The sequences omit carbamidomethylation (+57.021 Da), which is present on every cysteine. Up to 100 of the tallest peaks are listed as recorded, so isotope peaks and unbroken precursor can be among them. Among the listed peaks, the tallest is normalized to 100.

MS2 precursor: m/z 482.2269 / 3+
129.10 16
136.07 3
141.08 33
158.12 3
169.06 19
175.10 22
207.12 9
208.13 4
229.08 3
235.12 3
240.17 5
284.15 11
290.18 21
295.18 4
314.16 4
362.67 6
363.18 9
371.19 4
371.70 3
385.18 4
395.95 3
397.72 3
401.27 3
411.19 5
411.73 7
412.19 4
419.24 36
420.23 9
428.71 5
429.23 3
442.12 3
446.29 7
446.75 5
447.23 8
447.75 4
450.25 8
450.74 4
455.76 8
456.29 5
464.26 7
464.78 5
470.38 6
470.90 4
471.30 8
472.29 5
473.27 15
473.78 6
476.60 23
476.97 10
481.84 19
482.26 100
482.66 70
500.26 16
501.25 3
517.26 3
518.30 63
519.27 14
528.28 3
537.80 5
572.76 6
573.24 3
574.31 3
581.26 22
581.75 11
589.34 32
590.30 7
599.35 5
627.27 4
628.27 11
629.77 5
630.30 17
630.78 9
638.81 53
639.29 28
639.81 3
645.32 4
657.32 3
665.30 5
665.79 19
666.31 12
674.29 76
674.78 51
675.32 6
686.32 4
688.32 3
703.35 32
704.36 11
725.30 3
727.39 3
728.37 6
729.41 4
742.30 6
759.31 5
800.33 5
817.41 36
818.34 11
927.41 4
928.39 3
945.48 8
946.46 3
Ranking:
- PADSEKNNAVEDR: almost certain, 99%
PTMs: none
Elemental formula: C57H93N19O25
Calculated monoisotopic mass: 1443.6590 Da
Explained intensity: 52%
Cleavages seen: 12 of 12
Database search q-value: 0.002
Residues the ladder does not order: none
Assigned peaks: 141.08 [a2], 158.12 [y1-NH3], 169.06 [b2], 175.10 [y1], 284.15 [b3], 290.18 [y2], 371.19 [b4], 371.70 [b7++], 419.24 [y3], 420.23 [y3 iso1], 428.71 [b8++], 450.25 [y12+++], 473.27 [y8++], 476.60 [precursor-H2O+++], 500.26 [b5], 518.30 [y4], 519.27 [y4 iso1], 537.80 [y9++], 581.26 [y10++], 589.34 [y5], 590.30 [y5 iso1], 628.27 [b6], 638.81 [y11++], 665.79 [y12-NH3++ or y12-H2O++], 674.29 [y12++], 703.35 [y6], 704.36 [y6 iso1], 742.30 [b7], 817.41 [y7], 818.34 [y7 iso1], 927.41 [b9], 945.48 [y8], 946.46 [y8 iso1]

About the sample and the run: Origin (species): Homo sapiens. Protease for the digest: trypsin. The spectra come from Orbitrap Fusion Lumos, and fragmentation was by HCD. Low-resolution MS/MS; allow 0.5 m/z on fragment masses.